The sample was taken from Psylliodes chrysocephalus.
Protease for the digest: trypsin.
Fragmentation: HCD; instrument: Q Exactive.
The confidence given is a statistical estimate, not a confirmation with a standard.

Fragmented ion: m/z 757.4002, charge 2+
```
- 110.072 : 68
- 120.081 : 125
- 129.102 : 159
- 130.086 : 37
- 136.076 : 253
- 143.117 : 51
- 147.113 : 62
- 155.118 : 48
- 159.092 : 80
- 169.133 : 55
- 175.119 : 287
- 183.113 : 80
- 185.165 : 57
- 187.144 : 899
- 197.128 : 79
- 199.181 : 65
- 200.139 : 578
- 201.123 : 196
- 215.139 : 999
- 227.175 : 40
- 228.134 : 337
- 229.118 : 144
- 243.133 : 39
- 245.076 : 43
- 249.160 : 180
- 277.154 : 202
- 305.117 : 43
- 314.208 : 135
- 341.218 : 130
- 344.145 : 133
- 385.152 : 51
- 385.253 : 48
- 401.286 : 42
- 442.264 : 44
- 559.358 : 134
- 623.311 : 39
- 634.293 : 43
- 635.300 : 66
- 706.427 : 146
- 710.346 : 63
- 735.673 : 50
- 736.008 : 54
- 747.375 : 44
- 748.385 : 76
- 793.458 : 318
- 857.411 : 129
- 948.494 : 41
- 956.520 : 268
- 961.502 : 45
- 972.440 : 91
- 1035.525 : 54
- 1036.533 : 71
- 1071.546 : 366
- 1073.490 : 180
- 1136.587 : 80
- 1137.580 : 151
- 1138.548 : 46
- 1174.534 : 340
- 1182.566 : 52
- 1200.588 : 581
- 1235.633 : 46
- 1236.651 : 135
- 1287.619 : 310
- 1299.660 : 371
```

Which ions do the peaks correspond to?
F immonium 120.08
Y immonium 136.08
y1 175.12
a2 187.14
b2-H2O 197.13
internal LL-CO 199.18
internal VE-CO 201.12
b2 215.14
internal LL 227.18
internal VE 229.12
internal ED 245.08
b3 314.21
internal VED 344.15
y3 401.29
y5 559.36
y6 706.43
y7 793.46
y8 956.52
y9 1071.55
y10 1200.59
y11 1299.66

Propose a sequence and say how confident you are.
TLVEDYSFGTLLR (very high)
Likely interfering peptide: NILTTDFSSFVDR/2 at m/z 757.88, with b2 228.13, b3 341.22, b4 442.26, y5 623.31, y6 710.35, y7 857.41, y8 972.44, y9 1073.49, y10 1174.53, y11 1287.62